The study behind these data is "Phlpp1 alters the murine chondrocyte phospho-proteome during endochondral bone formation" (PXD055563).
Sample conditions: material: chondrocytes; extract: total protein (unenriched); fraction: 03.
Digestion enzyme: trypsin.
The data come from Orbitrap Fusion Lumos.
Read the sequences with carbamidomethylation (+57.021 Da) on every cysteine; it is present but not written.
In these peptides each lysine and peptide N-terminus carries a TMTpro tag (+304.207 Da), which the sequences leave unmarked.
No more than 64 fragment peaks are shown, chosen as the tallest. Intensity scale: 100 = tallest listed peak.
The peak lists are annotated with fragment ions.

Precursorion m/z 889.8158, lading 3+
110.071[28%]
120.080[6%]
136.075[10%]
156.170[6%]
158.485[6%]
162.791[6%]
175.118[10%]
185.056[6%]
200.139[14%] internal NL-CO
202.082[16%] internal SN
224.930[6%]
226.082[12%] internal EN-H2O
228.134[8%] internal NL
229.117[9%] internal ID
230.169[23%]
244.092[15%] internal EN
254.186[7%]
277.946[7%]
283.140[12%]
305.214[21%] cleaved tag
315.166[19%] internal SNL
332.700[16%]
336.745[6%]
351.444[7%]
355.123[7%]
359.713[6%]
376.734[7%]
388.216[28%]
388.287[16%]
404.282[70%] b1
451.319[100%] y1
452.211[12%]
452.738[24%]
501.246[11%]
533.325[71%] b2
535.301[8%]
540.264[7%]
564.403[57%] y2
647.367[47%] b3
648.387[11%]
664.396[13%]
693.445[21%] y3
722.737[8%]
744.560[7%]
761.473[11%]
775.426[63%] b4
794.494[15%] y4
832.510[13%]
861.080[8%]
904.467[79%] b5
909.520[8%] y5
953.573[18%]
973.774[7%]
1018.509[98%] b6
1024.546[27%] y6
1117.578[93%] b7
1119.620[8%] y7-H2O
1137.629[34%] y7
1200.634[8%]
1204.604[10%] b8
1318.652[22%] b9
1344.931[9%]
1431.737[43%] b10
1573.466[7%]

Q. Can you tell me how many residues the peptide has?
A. Residues: 18.

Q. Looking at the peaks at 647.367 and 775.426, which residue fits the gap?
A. A difference of 128.059 is observed; it matches glutamine (Q), residue mass 128.059.

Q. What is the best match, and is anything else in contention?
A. VENQENVSNLVIDDTELK [0.99]

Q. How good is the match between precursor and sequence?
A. m/z (calc) = 889.8159; error = -0.2 ppm.

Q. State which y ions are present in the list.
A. y1, y2, y3, y4, y5, y6 and y7.